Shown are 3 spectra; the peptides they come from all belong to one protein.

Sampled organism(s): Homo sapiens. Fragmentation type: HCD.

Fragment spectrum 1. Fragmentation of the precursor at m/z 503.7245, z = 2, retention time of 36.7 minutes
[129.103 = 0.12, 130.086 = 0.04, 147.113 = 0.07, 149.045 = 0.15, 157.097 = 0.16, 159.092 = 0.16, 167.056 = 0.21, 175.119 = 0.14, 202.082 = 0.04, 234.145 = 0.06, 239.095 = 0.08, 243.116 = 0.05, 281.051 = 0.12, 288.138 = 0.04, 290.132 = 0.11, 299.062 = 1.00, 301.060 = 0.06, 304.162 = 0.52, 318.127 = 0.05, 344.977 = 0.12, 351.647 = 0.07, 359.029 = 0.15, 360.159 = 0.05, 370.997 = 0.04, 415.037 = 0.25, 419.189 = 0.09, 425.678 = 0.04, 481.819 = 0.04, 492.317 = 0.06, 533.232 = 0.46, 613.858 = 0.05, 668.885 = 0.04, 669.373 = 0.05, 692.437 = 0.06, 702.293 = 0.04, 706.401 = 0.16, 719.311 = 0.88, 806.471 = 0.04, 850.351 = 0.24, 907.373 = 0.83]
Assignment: VGMWNDER
Chance of being right: 99%
Alternatives: none close
What each peak is:
[129.103 = 0.12 = a2, 130.086 = 0.04 = none, 147.113 = 0.07 = none, 149.045 = 0.15 = none, 157.097 = 0.16 = b2, 159.092 = 0.16 = immonium W, 167.056 = 0.21 = none, 175.119 = 0.14 = y1, 202.082 = 0.04 = none, 234.145 = 0.06 = none, 239.095 = 0.08 = none, 243.116 = 0.05 = none, 281.051 = 0.12 = none, 288.138 = 0.04 = b3, 290.132 = 0.11 = internal MW-CO, 299.062 = 1.00 = none, 301.060 = 0.06 = none, 304.162 = 0.52 = y2, 318.127 = 0.05 = internal MW, 344.977 = 0.12 = none, 351.647 = 0.07 = y5-NH3++, 359.029 = 0.15 = none, 360.159 = 0.05 = y5++, 370.997 = 0.04 = none, 415.037 = 0.25 = none, 419.189 = 0.09 = y3, 425.678 = 0.04 = y6++, 481.819 = 0.04 = none, 492.317 = 0.06 = none, 533.232 = 0.46 = y4, 613.858 = 0.05 = none, 668.885 = 0.04 = none, 669.373 = 0.05 = none, 692.437 = 0.06 = none, 702.293 = 0.04 = none, 706.401 = 0.16 = none, 719.311 = 0.88 = y5, 806.471 = 0.04 = none, 850.351 = 0.24 = y6, 907.373 = 0.83 = y7]

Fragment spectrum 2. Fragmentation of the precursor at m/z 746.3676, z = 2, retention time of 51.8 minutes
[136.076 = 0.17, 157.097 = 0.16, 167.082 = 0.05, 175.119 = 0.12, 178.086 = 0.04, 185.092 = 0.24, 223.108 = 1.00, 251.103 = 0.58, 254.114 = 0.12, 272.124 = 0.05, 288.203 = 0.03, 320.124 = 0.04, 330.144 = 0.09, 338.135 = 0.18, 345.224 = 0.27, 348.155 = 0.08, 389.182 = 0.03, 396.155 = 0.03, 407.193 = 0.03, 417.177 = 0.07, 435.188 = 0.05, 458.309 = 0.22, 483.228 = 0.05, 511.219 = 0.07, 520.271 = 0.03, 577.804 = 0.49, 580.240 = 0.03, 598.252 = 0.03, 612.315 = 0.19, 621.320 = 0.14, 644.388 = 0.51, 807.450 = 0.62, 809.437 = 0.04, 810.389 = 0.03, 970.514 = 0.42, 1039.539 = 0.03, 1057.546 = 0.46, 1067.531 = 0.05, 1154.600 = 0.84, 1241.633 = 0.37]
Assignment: SYSPSYYWIGIR
Chance of being right: 99%
Alternatives: none close
What each peak is:
[136.076 = 0.17 = immonium Y, 157.097 = 0.16 = internal SP-CO, 167.082 = 0.05 = internal SP-H2O, 175.119 = 0.12 = y1, 178.086 = 0.04 = none, 185.092 = 0.24 = internal SP, 223.108 = 1.00 = a2, 251.103 = 0.58 = b2, 254.114 = 0.12 = internal SPS-H2O, 272.124 = 0.05 = internal SPS, 288.203 = 0.03 = y2, 320.124 = 0.04 = b3-H2O, 330.144 = 0.09 = internal YSP-H2O, 338.135 = 0.18 = b3, 345.224 = 0.27 = y3, 348.155 = 0.08 = internal YSP, 389.182 = 0.03 = none, 396.155 = 0.03 = none, 407.193 = 0.03 = a4, 417.177 = 0.07 = b4-H2O, 435.188 = 0.05 = b4, 458.309 = 0.22 = y4, 483.228 = 0.05 = none, 511.219 = 0.07 = internal PSYY, 520.271 = 0.03 = y8-H2O++, 577.804 = 0.49 = y9++, 580.240 = 0.03 = none, 598.252 = 0.03 = none, 612.315 = 0.19 = y10-H2O++, 621.320 = 0.14 = y10++, 644.388 = 0.51 = y5, 807.450 = 0.62 = y6, 809.437 = 0.04 = none, 810.389 = 0.03 = none, 970.514 = 0.42 = y7, 1039.539 = 0.03 = y8-H2O, 1057.546 = 0.46 = y8, 1067.531 = 0.05 = none, 1154.600 = 0.84 = y9, 1241.633 = 0.37 = y10]

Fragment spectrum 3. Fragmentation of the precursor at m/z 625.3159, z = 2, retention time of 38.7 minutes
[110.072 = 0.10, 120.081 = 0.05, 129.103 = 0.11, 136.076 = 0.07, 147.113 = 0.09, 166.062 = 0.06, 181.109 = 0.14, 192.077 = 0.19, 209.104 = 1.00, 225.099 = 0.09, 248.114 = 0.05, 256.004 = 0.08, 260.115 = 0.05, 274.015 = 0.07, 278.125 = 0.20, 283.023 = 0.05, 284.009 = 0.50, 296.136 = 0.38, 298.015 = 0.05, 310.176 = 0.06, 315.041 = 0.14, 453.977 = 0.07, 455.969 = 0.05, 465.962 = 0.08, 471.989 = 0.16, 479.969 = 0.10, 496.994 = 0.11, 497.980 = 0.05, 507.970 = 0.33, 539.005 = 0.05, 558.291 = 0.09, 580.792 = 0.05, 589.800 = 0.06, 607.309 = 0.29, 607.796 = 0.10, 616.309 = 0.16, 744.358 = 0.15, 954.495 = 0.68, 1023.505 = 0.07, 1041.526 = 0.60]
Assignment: AHSPIGEFTYK
Chance of being right: 99%
Alternatives: none close
What each peak is:
[110.072 = 0.10 = immonium H, 120.081 = 0.05 = immonium F, 129.103 = 0.11 = y1-H2O, 136.076 = 0.07 = immonium Y, 147.113 = 0.09 = y1, 166.062 = 0.06 = none, 181.109 = 0.14 = a2, 192.077 = 0.19 = none, 209.104 = 1.00 = b2, 225.099 = 0.09 = internal HS, 248.114 = 0.05 = none, 256.004 = 0.08 = none, 260.115 = 0.05 = none, 274.015 = 0.07 = none, 278.125 = 0.20 = b3-H2O, 283.023 = 0.05 = none, 284.009 = 0.50 = none, 296.136 = 0.38 = b3, 298.015 = 0.05 = none, 310.176 = 0.06 = y2, 315.041 = 0.14 = none, 453.977 = 0.07 = none, 455.969 = 0.05 = none, 465.962 = 0.08 = none, 471.989 = 0.16 = none, 479.969 = 0.10 = none, 496.994 = 0.11 = none, 497.980 = 0.05 = none, 507.970 = 0.33 = none, 539.005 = 0.05 = none, 558.291 = 0.09 = y4, 580.792 = 0.05 = y10-H2O++, 589.800 = 0.06 = y10++, 607.309 = 0.29 = none, 607.796 = 0.10 = none, 616.309 = 0.16 = precursor-H2O++, 744.358 = 0.15 = y6, 954.495 = 0.68 = y8, 1023.505 = 0.07 = none, 1041.526 = 0.60 = y9]

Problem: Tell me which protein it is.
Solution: E-selectin (SELE, P16581).

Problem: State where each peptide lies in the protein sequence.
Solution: SYSPSYYWIGIR (64-75), VGMWNDER (122-129), AHSPIGEFTYK (444-454).

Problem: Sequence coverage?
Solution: Out of 610 residues, 31; that is 5%.